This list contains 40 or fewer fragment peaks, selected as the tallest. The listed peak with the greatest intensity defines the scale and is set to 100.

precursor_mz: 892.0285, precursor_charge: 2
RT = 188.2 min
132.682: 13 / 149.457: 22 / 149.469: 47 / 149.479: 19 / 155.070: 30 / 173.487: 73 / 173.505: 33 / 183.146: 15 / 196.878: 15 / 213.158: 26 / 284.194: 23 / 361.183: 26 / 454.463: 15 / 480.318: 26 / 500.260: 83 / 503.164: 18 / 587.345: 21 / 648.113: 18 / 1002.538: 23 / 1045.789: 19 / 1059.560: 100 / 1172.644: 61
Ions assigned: 361.183 y3 +GER, 587.345 y5 +LI, 1002.538 y9, 1059.560 y10 +G, 1172.644 y11 +L, 213.158 b2 +LV, 284.194 b3 +A, 480.318 b5-H2O
Candidate: LVALTLLGAC[Carbamidomethyl]LALIGER
ID confidence: high, 90%
Alternative assignments: none in contention
Modified residues: carbamidomethylation on C10 | Elemental formula: C80H143N21O22S | Monoisotopic mass: 1782.0437 Da | Precursor mass error: -0.7 ppm | Share of listed intensity explained: 42% | Protein's organism: Mus musculus | Residues the ladder does not order: L1-V2, L4-L6, A9-A12, G15-R17

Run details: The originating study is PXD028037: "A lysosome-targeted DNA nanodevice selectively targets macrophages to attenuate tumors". Species: Mus musculus. For digestion, trypsin was used. The mass spectrometer used was Orbitrap Fusion Lumos, with HCD as the fragmentation method.